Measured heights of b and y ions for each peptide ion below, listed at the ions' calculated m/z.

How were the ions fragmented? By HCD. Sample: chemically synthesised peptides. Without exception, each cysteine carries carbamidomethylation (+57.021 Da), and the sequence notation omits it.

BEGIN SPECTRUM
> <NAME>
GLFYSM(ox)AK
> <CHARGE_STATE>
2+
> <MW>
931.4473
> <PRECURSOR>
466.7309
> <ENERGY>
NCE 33
147.113 : 24 [y1]
171.113 : 32 [b2]
218.150 : 19 [y2]
318.181 : 6 [b3]
365.185 : 17 [y3]
381.678 : 3 [y6++]
452.217 : 100 [y4]
615.281 : 89 [y5]
762.349 : 59 [y6]
END SPECTRUM

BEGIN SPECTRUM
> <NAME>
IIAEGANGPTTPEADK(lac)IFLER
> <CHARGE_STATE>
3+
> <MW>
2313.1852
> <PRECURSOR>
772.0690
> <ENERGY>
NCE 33
175.119 : 31 [y1]
227.175 : 31 [b2]
298.213 : 8 [b3]
304.162 : 16 [y2]
417.246 : 21 [y3]
427.255 : 6 [b4]
439.261 : 2 [y6++]
484.277 : 2 [b5]
555.314 : 4 [b6]
564.314 : 57 [y4]
645.340 : 41 [y10++]
669.357 : 4 [b7]
677.398 : 35 [y5]
695.864 : 2 [y11++]
726.378 : 15 [b8]
877.514 : 35 [y6]
924.479 : 2 [b10]
992.541 : 33 [y7]
1025.526 : 6 [b11]
1063.578 : 55 [y8]
1192.621 : 25 [y9]
1289.674 : 100 [y10]
1390.721 : 6 [y11]
1437.686 : 3 [b15]
1491.769 : 4 [y12]
1588.822 : 2 [y13]
END SPECTRUM

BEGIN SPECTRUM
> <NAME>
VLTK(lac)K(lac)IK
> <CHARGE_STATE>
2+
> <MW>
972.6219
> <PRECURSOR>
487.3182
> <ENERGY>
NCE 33
147.113 : 12 [y1]
213.160 : 22 [b2]
260.197 : 6 [y2]
314.207 : 3 [b3]
330.718 : 1 [y4++]
381.242 : 10 [y5++]
437.784 : 5 [y6++]
460.313 : 25 [y3]
514.324 : 3 [b4]
660.429 : 21 [y4]
761.477 : 100 [y5]
874.561 : 25 [y6]
END SPECTRUM

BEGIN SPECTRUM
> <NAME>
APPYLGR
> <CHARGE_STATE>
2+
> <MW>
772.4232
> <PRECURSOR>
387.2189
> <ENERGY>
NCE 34
169.097 : 11 [b2]
175.119 : 34 [y1]
232.140 : 4 [y2]
303.174 : 11 [y5++]
345.224 : 10 [y3]
351.700 : 9 [y6++]
508.288 : 16 [y4]
605.341 : 100 [y5]
702.393 : 2 [y6]
END SPECTRUM

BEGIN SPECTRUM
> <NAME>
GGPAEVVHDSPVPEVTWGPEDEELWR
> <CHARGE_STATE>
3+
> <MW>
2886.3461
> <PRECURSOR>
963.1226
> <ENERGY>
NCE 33
175.119 : 31 [y1]
212.103 : 8 [b3]
412.183 : 6 [b5]
511.251 : 8 [b6]
537.249 : 20 [y8++]
603.325 : 7 [y4]
610.320 : 7 [b7]
732.367 : 18 [y5]
747.378 : 8 [b8]
847.394 : 16 [y6]
862.405 : 17 [b9]
949.437 : 20 [b10]
956.465 : 5 [b19++]
976.437 : 13 [y7]
1046.490 : 11 [b11]
1073.490 : 51 [y8]
1130.511 : 100 [y9]
1145.559 : 82 [b12]
1316.591 : 26 [y10]
1417.638 : 13 [y11]
END SPECTRUM

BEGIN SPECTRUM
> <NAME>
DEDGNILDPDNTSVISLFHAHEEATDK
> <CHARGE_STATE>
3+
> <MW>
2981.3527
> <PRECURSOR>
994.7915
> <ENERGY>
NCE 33
147.113 : 30 [y1]
245.077 : 28 [b2]
262.140 : 18 [y2]
363.187 : 10 [y3]
417.125 : 16 [b4]
434.225 : 14 [y4]
531.168 : 31 [b5]
563.267 : 10 [y5]
644.252 : 24 [b6]
692.310 : 16 [y6]
829.369 : 18 [y7]
892.944 : 9 [y16++]
900.406 : 32 [y8]
1037.465 : 31 [y9]
1056.006 : 100 [y19++]
1113.519 : 13 [y20++]
1170.061 : 15 [y21++]
1184.533 : 20 [y10]
1297.617 : 19 [y11]
1384.649 : 42 [y12]
1497.733 : 33 [y13]
1596.802 : 13 [y14]
END SPECTRUM

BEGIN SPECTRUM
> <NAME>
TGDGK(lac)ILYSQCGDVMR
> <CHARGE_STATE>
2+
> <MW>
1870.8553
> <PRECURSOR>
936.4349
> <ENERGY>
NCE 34
159.076 : 13 [b2]
175.119 : 64 [y1]
274.103 : 19 [b3]
306.159 : 20 [y2]
331.125 : 15 [b4]
405.228 : 68 [y3]
520.255 : 10 [y4]
531.241 : 100 [b5]
577.276 : 32 [y5]
644.325 : 39 [b6]
757.409 : 12 [b7]
920.472 : 7 [b8]
END SPECTRUM